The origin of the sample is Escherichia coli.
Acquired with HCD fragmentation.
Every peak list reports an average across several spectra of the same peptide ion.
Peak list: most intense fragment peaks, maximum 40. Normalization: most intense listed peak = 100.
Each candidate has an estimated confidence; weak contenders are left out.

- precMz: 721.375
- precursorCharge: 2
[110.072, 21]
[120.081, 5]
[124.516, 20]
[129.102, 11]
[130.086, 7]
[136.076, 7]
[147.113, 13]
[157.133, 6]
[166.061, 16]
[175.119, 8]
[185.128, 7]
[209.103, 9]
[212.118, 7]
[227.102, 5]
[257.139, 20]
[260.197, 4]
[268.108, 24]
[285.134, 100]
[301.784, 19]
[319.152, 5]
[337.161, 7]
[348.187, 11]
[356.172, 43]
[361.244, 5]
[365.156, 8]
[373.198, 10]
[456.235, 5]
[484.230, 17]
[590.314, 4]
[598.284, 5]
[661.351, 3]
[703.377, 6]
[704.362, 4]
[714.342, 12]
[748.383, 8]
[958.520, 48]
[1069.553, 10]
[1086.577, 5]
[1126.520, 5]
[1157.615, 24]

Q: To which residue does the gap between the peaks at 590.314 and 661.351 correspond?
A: They sit 71.037 apart, and that matches alanine (A) (residue mass 71.037).

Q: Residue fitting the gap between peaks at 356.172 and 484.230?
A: Observed difference: 128.058. Matching residue: glutamine (Q). Residue mass: 128.059.

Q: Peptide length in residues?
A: Peptide length = 13 residues.

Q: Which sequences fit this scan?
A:
- FHAQPLSANDTLK (0.99)

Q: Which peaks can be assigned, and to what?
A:
ion	m/z
y1	147.113
y2	260.197
y3	361.244
y5	590.314
y6	661.351
y7	748.383
y9	958.520
y10	1086.577
y11	1157.615
b2	285.134
b3	356.172
b4	484.230
y1-H2O	129.102
y1-NH3	130.086
y10-NH3	1069.553
a2	257.139
a4	456.235
int(HA)	209.103
int(HAQ)	337.161
int(PLSAND)	598.284
immonium H	110.072
immonium F	120.081

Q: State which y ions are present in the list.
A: y1, y2, y3, y5, y6, y7, y9, y10 and y11.

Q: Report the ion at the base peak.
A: At m/z 285.134: b2, corresponding to the first 2 residues (FH), charge 1+.

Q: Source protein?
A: ATP-dependent DNA helicase RecG (recG, P24230), residues 246 to 258.